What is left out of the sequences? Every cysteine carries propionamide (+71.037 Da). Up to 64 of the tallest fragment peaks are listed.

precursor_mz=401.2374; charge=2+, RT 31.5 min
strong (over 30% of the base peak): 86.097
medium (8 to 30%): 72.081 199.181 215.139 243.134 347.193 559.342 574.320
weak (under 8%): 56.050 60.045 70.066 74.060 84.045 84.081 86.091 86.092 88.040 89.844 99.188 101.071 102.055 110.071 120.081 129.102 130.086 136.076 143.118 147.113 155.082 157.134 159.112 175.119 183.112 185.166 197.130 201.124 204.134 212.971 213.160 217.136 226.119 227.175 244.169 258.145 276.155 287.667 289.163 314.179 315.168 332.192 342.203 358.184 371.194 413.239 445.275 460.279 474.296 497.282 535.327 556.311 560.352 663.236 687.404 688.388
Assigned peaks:
147.113	y1 +K
276.155	y2 +E
347.193	y3 +A
460.279	y4 +I
559.342	y5 +V
688.388	y6 +E
243.134	b2 +LE
342.203	b3 +V
129.102	y1-H2O
130.086	y1-NH3
258.145	y2-H2O
215.139	a2
185.166	VI-CO internal
213.160	VI internal
413.239	EVIA internal
72.081	imm V
84.045	imm E-H2O
84.081	imm K-NH3
86.097	imm L/I
102.055	imm E
ID: LEVIAEK
Match probability: 65%
Could also be: LEVLAEK 25%
I/L variants: identical fragment masses.

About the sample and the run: Derived from Bos taurus. Experimental condition: strain: German Holstein; material: kidney cortex and medulla; medium: total mixed ration, 15% crude protein. Proteins were digested with trypsin. The peptides were measured on Q Exactive HF.